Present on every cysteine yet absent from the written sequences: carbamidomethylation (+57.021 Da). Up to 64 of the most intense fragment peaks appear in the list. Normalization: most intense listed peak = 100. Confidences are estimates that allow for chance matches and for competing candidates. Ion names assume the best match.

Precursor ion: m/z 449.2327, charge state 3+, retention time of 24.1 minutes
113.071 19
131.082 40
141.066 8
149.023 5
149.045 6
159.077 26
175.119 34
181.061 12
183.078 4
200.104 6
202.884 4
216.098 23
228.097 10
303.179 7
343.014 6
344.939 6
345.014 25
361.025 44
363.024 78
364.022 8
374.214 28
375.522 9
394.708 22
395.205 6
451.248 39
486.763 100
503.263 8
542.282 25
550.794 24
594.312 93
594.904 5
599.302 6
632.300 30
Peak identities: a2 at 131.082, b2-H2O at 141.066, b2 at 159.077, y1 at 175.119, int. QA at 200.104, int. SQ at 216.098, b3-H2O at 228.097, y2 at 303.179, y3 at 374.214, y6++ at 394.708, y7++ at 451.248, y8++ at 486.763, y4 at 503.263, y9-NH3++ at 542.282, y9++ at 550.794, y10++ at 594.312, y5 at 632.300
Proposed peptide: GTSQALREEAQR
Assignment confidence: 99%
Formula: C53H92N20O21; Explained intensity: 68%; Source protein: Centrosomal protein of 85 kDa (CEP85, Q6P2H3); Species: Homo sapiens; Order not fixed by the main ion series: G1-T2

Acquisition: The sample was sourced from Homo sapiens. Fragmented by HCD.